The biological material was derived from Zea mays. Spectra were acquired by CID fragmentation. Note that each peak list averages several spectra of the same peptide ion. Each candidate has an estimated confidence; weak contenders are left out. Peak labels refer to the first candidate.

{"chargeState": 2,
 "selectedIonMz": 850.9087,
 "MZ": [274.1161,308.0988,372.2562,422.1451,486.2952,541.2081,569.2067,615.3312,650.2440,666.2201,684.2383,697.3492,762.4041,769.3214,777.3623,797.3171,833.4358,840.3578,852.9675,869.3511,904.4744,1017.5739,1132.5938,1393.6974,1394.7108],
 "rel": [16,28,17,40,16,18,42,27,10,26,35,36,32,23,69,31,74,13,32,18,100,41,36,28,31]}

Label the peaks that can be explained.
372.2562 (y3 +KPK), 486.2952 (y4 +N), 615.3312 (y5 +E), 762.4041 (y6 +F), 833.4358 (y7 +A), 904.4744 (y8 +A), 1017.5739 (y9 +I), 1132.5938 (y10 +D), 1393.6974 (y13 +GGF), 697.3492 (y13²⁺), 777.3623 (y14²⁺ +C[Carbamidomethyl]), 308.0988 (b2 +FC[Carbamidomethyl]), 422.1451 (b4 +GG), 569.2067 (b5 +F), 684.2383 (b6 +D), 797.3171 (b7 +I), 666.2201 (b6-H2O), 769.3214 (b14-NH3²⁺), 541.2081 (a5), 1394.7108 (y13 13C)

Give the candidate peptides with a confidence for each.
FC[Carbamidomethyl]GGFDIAAFENKPK, 0.99